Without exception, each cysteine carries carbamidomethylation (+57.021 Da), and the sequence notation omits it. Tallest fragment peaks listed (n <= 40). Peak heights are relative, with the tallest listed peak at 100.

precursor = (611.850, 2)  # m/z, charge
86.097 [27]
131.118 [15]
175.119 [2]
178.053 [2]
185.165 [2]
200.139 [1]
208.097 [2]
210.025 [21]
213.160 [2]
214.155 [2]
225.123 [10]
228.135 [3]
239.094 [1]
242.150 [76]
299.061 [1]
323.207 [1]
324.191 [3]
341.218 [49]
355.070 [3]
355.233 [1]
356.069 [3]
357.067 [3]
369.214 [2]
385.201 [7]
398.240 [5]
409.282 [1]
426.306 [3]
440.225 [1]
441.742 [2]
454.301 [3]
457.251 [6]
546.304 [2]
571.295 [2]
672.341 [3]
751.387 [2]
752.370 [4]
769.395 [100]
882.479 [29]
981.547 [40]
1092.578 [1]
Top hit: LQVLPTNPANR (99%)
Elemental formula: C53H91N17O16; Bond coverage: 7 of 10; Source protein: Probable binding protein component of ABC transporter (PA2204, Q9I1R3); Residues: 73-83; Measured neutral mass: 1221.685 Da; Residues the ladder does not order: L1-Q2, P8-N10
Ion assignments: {"175.12": "y1+", "457.25": "y4+", "571.30": "y5+", "672.34": "y6+", "769.40": "y7+", "385.20": "y7++", "882.48": "y8+", "441.74": "y8++", "981.55": "y9+", "242.15": "b2+", "341.22": "b3+", "454.30": "b4+", "440.23": "y4-NH3+", "751.39": "y7-H2O+", "752.37": "y7-NH3+", "1092.58": "y10-NH3+", "546.30": "y10-H2O++", "225.12": "b2-NH3+", "323.21": "b3-H2O+", "324.19": "b3-NH3+", "214.16": "a2+", "426.31": "a4+", "185.17": "internal VL-CO", "200.14": "internal QV-CO", "213.16": "internal VL", "228.14": "internal QV", "86.10": "imm. L/I"}

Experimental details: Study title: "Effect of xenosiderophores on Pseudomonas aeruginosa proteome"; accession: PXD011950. Taxonomy: Pseudomonas aeruginosa PAO1. Recorded for this sample: strain: PAO1; material: cell lysate; medium: iron-starvation medium. Digestion: trypsin. Tandem mass spectra were obtained on Q Exactive.